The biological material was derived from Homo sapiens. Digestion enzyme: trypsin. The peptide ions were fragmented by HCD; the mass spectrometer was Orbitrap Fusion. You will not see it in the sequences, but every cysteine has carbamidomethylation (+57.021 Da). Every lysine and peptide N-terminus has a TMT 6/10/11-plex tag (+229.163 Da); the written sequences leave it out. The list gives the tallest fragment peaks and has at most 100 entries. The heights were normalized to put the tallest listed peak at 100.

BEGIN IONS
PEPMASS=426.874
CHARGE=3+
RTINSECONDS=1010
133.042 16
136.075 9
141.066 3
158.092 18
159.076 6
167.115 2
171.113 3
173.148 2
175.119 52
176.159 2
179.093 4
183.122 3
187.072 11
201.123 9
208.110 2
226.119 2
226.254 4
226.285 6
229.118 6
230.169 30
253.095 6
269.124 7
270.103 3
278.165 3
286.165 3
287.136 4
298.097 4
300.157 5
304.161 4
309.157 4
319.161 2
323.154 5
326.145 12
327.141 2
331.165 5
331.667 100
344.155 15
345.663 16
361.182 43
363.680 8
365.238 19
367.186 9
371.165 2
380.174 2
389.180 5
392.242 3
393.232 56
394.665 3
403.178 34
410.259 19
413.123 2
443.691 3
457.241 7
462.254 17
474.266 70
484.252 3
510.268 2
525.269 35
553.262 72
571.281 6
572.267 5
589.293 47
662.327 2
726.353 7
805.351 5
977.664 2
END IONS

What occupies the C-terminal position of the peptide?
Residue: arginine (R).

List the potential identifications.
YCHDLGER
How sure: 0.99

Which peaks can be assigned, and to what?
y1 175.119
y2 304.161
y3 361.182
y4 474.266
y5 589.293
y6 726.353
y6^2 363.680
y7^2 443.691
b1 393.232
b2 553.262
b3^2 345.663
b4 805.351
b4^2 403.178
y1-NH3 158.092
y2-NH3 287.136
y3-NH3 344.155
y4-NH3 457.241
y5-H2O 571.281
y5-NH3 572.267
a1 365.238
a2 525.269
a3 662.327
int. GE-CO 159.076
int. LG 171.113
int. GE 187.072
int. DL-CO 201.123
int. DL 229.118
int. HD 253.095
int. CH-CO 270.103
int. CH 298.097
int. LGE 300.157
int. CHD 413.123
imm(C(cam)) 133.042
imm(Y) 136.075
whole tag 230.169

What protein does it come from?
Myb-binding protein 1A (MYBBP1A, Q9BQG0), residues 889 to 896.

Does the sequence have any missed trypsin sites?
It has none.

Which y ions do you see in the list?
y1, y2, y3, y4, y5, y6 and y7.

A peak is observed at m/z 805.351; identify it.
At m/z 805.351: b4, corresponding to the first 4 residues (YCHD), charge 1+.